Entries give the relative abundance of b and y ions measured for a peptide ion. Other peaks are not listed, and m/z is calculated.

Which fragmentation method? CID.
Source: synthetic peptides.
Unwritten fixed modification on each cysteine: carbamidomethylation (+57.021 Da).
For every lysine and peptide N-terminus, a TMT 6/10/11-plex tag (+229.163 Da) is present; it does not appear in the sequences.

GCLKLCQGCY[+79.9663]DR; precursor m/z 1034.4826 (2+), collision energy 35
  917.564:10000 b4
  1893.846:3601 b11
  947.427:3401 b11²⁺
  1151.401:3201 y8
  750.228:3101 y5
  1318.738:2700 b7
  889.913:2000 b10²⁺
  1190.679:1500 b6
  447.222:900 b2
  560.306:900 b3
  768.398:900 b9²⁺
  754.833:700 y9²⁺
  1375.759:700 b8
  1508.659:700 y9
  533.176:600 y3
  891.390:600 y11²⁺
  659.872:400 b7²⁺
  688.383:400 b8²⁺
  693.206:400 y4
  811.375:300 y10²⁺
  1535.790:300 b9
  1621.743:300 y10
  1778.819:300 b10
  595.843:200 b6²⁺
  1038.317:100 y7
  1781.774:100 y11

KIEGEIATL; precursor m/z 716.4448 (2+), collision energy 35
  600.374:10000 b7²⁺
  650.897:6401 b8²⁺
  564.855:5498 b6²⁺
  508.313:3601 b5²⁺
  1015.619:600 b5
  1128.703:500 b6
  1199.740:500 b7
  587.428:400 b1
  829.555:300 b3
  700.512:200 b2
  443.792:100 b4²⁺

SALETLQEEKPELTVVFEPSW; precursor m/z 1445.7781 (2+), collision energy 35
  1251.691:10000 b18²⁺
  1113.635:3301 b16²⁺
  1587.899:2200 b10
  1187.170:1899 b17²⁺
  1064.101:1801 b15²⁺
  1343.733:700 b20²⁺
  964.477:600 y8
  1230.641:600 b9
  1660.915:600 y12
  1300.217:500 b19²⁺
  1303.657:500 y11
  1101.599:400 b8
  1927.079:400 b13
  907.501:300 b12²⁺
  972.556:300 b7
  1014.567:300 b14²⁺
  630.366:200 b4
  1077.562:200 y9
  1789.957:200 y13
  1813.995:200 b12
  1919.000:200 y14
  501.323:100 b3
  731.414:100 b5
  794.453:100 b10²⁺
  844.498:100 b6
  1131.099:100 y17²⁺
  1195.620:100 y18²⁺

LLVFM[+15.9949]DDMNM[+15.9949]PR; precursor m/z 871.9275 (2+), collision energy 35
  779.317:10000 y6
  456.338:6665 b2
  555.407:6665 b3
  664.291:6665 y5
  964.538:6665 b6
  1079.564:6665 b7
  343.254:3333 b1
  702.475:3333 b4
  849.511:3333 b5
  1188.448:3333 y9

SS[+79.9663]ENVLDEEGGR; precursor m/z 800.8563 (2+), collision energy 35
  613.243:10000 b3
  547.247:3301 y5
  1054.466:2000 b7
  1117.512:1600 y10
  775.358:1300 y7
  418.204:1000 y4
  662.274:1000 y6
  988.469:900 y9
  939.439:800 b6
  727.286:700 b4
  826.355:700 b5
  289.162:500 y3
  642.759:400 y11²⁺
  874.427:400 y8
  1183.508:400 b8
  1312.551:400 b9
  317.202:300 b1
  484.201:200 b2
  1284.510:200 y11
  1426.594:200 b11
  1369.572:100 b10